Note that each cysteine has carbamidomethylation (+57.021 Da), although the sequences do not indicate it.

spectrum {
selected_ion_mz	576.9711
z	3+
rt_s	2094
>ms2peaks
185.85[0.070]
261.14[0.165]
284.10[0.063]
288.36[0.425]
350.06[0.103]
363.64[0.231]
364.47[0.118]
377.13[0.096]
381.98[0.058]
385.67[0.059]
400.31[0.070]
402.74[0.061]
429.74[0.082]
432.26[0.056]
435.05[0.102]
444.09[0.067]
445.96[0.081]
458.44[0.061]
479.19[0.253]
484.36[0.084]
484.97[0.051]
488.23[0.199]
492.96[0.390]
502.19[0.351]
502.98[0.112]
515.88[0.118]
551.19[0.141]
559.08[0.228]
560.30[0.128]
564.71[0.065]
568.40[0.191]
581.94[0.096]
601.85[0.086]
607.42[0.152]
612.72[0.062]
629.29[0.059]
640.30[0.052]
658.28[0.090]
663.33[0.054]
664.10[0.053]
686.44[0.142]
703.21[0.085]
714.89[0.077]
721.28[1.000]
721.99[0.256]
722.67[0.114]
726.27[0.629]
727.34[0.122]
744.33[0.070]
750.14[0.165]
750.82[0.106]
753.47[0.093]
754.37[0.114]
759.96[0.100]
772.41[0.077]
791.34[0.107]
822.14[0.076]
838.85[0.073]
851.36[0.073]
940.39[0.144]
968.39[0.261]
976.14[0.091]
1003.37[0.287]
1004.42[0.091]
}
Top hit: HDKGESVSYPLLDIR (confident)
Precursor mass error: +4.2 ppm; Cleavages seen: 7 of 14; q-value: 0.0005; Protein: NAD kinase (nadK, A0A2T5IR05); Residues: 92-106; Taxon: Trichococcus patagoniensis; Stretches of unproven order: H1-D2, K3-E5, S6-V7, S8-Y9, L12-D13, I14-R15
Peak annotations: {"284.10": "b5++", "288.36": "y2", "363.64": "y6++", "377.13": "b7++", "492.96": "y13+++", "502.19": "b9++", "551.19": "b10++", "581.94": "y10++", "607.42": "b11++", "629.29": "y5", "721.28": "b13++", "726.27": "y6", "727.34": "y6 iso1", "1003.37": "b9", "1004.42": "b9 iso1"}

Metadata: Species sampled: Trichococcus patagoniensis. Conditions of this sample: strain: DSM 18806T; material: cells; treatment: growth at 30 °C; extract: French press lysate, in-gel tryptic digest; fraction: gel slice c. Digestion protease: trypsin. How were the spectra acquired? On LTQ Orbitrap, using CID. Expect fragment mass errors of up to 0.5 m/z.